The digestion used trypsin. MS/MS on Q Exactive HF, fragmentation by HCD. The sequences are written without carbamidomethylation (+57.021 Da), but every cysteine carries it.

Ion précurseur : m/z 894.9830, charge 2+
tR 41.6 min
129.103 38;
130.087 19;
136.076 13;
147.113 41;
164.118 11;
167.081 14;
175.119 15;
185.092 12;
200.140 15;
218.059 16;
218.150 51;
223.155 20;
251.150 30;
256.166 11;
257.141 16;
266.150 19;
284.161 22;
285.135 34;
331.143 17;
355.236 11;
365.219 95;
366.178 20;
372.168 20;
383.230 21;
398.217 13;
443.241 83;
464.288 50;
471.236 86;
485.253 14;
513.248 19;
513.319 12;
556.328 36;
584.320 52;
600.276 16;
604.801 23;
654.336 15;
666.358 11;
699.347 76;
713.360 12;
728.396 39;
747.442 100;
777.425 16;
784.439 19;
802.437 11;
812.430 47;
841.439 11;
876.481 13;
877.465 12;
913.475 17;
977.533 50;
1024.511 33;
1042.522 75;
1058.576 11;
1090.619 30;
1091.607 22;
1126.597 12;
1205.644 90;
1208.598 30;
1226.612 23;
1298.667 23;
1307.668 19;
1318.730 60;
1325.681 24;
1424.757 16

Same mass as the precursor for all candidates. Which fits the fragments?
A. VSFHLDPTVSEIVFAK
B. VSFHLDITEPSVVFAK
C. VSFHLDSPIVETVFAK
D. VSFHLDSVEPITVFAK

Candidate B: VSFHLDITEPSVVFAK. The b and y ion matches total 13 for A, 20 for B, 13 for C and 13 for D.

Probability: 99%
Labelled peaks:
147.113,y(1)
218.150,y(2)
365.219,y(3)
464.288,y(4)
747.442,y(7)
876.481,y(8)
977.533,y(9)
1090.619,y(10)
1205.644,y(11)
1318.730,y(12)
728.396,y(13)^2+
471.236,b(4)
584.320,b(5)
699.347,b(6)
812.430,b(7)
913.475,b(8)
1042.522,b(9)
1226.612,b(11)
1325.681,b(12)
1424.757,b(13)
129.103,y(1)-H2O
130.087,y(1)-NH3
200.140,y(2)-H2O
1024.511,b(9)-H2O
1208.598,b(11)-H2O
604.801,b(11)-H2O^2+
1307.668,b(12)-H2O
654.336,b(12)-H2O^2+
443.241,a(4)
556.328,a(5)
784.439,a(7)
167.081,internal-PS-H2O
185.092,internal-PS
223.155,internal-HL-CO
251.150,internal-HL
257.141,internal-FH-CO
266.150,internal-PSV-H2O
284.161,internal-PSV
285.135,internal-FH
366.178,internal-HLD
372.168,internal-SFH
383.230,internal-PSVV
398.217,internal-FHL
485.253,internal-SFHL
513.248,internal-FHLD